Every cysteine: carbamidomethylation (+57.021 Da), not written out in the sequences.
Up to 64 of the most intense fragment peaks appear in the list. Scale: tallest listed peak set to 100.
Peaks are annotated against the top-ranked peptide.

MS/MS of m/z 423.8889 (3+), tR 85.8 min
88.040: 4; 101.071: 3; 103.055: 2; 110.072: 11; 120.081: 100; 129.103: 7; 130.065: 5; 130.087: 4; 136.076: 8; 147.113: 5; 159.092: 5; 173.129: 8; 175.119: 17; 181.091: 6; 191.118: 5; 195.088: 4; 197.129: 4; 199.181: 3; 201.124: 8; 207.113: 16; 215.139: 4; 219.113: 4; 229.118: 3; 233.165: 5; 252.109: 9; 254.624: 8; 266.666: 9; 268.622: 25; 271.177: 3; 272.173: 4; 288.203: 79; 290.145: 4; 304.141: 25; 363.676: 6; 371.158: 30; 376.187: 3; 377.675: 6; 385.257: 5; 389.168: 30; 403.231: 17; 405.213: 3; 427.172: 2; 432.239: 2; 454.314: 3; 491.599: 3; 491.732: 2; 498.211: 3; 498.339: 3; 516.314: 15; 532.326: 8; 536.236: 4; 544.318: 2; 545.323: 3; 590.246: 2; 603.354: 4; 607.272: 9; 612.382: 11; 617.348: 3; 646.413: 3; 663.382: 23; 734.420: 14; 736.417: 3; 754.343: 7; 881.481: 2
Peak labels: imm D 88.04, imm H 110.07, imm F 120.08, y(1) 175.12, int(FA-CO) 191.12, b(3)²⁺ 195.09, int(ID-CO) 201.12, int(FA) 219.11, int(ID) 229.12, b(2) 252.11, b(4)²⁺ 268.62, y(2)-NH3 271.18, y(2) 288.20, b(5)²⁺ 304.14, b(3)-H2O 371.16, int(FID) 376.19, b(6)²⁺ 377.68, b(3) 389.17, y(3) 403.23, y(7)-H2O²⁺ 432.24, b(8)²⁺ 491.73, y(4) 516.31, b(4) 536.24, b(5)-NH3 590.25, b(5) 607.27, y(5) 663.38, y(6) 734.42, b(6) 754.34, y(7) 881.48
Assignment: HNHFAFIDIR, very high
PTMs: none | Formula: C59H84N18O14 | Theoretical neutral mass: 1268.6414 Da | Precursor error: +2.7 ppm | Intensity explained: 73% | Protein match: 60S ribosome subunit biogenesis protein NOP8 (NOP8, Q08287) | Position in protein: 43-52 | Precursor neutral mass: 1268.645 Da

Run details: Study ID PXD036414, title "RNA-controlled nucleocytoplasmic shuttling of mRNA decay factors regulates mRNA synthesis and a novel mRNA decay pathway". The analysed material came from Saccharomyces cerevisiae. Experimental condition: treatment: anti-FLAG pull-down (bait Xrn1-FLAG); extract: SDS-PAGE in-gel tryptic digest. The proteins were cleaved with trypsin. Instrument: Q Exactive; fragmentation: HCD.